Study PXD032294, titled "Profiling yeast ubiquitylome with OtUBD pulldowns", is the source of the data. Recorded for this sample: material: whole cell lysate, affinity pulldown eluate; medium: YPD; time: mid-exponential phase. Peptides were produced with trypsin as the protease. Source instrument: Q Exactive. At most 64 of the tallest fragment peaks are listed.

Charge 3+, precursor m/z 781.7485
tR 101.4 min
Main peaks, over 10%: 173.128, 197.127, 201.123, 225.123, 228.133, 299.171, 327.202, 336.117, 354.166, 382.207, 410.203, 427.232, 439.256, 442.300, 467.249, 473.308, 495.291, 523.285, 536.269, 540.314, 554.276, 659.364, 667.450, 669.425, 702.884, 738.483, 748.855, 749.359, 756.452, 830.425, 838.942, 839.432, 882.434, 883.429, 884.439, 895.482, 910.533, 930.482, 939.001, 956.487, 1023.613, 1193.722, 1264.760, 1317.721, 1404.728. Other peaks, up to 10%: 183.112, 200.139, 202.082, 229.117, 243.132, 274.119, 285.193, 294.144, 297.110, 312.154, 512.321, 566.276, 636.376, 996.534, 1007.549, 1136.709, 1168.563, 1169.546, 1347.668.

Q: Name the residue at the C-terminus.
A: Lysine, written K.

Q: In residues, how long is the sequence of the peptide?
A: A total of 22 residues.

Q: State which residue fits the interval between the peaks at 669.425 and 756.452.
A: The gap is 87.027, which matches serine (S), residue mass 87.032.

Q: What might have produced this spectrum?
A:
- [Gln->pyro-Glu]-QLELSINSASPNVNHSPVPTKK	99%

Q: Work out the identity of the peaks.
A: b3 (354.166); b2 (225.123); y4 (473.308); b5-H2O (536.269); a2 (197.127); y16++ (838.942); internal-IN (228.133); y12 (1317.721); y18++ (939.001); y12++ (659.364); internal-LS (201.123); b4 (467.249); y16-NH3++ (830.425); y6 (669.425); a4 (439.256); y13++ (702.884); y17++ (895.482); y7 (756.452); internal-PTK (327.202); b5 (554.276); y18-NH3++ (930.482); internal-LS-CO (173.128); internal-NS (202.082); y9 (1007.549); internal-LE (243.132); internal-IN-CO (200.139); internal-LS-H2O (183.112)

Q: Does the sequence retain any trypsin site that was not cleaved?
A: Yes: after K21 (1 in all).

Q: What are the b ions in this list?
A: b2, b3, b4 and b5.

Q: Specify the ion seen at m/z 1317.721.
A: At m/z 1317.721 the ion is y12, which denotes the last 12 residues (PNVNHSPVPTKK), charge 1+.